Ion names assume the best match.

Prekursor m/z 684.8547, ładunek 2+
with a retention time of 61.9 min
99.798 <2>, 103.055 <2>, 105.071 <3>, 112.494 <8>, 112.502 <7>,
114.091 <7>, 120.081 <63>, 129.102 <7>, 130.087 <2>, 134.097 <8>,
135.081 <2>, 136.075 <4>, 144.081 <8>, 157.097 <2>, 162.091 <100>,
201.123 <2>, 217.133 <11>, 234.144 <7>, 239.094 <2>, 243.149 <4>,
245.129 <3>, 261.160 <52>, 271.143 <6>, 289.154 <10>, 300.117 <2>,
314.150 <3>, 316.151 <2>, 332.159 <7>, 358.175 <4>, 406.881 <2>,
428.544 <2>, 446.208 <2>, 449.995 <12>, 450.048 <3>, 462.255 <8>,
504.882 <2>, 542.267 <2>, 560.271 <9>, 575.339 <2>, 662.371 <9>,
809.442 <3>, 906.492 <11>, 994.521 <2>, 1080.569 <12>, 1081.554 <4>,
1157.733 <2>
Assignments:
234.14	y2 +SK
462.26	y4 +DL
575.34	y5 +L
662.37	y6 +S
809.44	y7 +F
906.49	y8 +P
289.15	b2 +[Acetyl]-FV
560.27	b5 +SSP
129.10	y1-H2O
130.09	y1-NH3
271.14	b2-H2O
358.18	b3-H2O
162.09	a1
261.16	a2
201.12	SL internal
217.13	PF-CO internal
245.13	PF internal
314.15	SPF-H2O internal
316.15	SLD internal
332.16	SPF internal
120.08	F immonium
First choice: [Acetyl]-FVSSPFSLDLSK [99%]
Elemental formula: C64H97N13O20
Calculated mass: 1367.6973 Da
Precursor error: -1.8 ppm
Explained intensity: 76%
Backbone bonds with an ion: 7 of 11
Order not fixed by the main ion series: F1-V2, D9-L10, S11-K12

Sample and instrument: The origin of the sample is Homo sapiens. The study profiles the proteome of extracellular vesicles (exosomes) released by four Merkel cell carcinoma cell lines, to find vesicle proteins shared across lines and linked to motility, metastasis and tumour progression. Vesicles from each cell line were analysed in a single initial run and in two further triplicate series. The sample: health: Merkel cell carcinoma; material: extracellular vesicles (exosomes) from cell culture; strain: MCC13. Spectra were acquired by HCD fragmentation.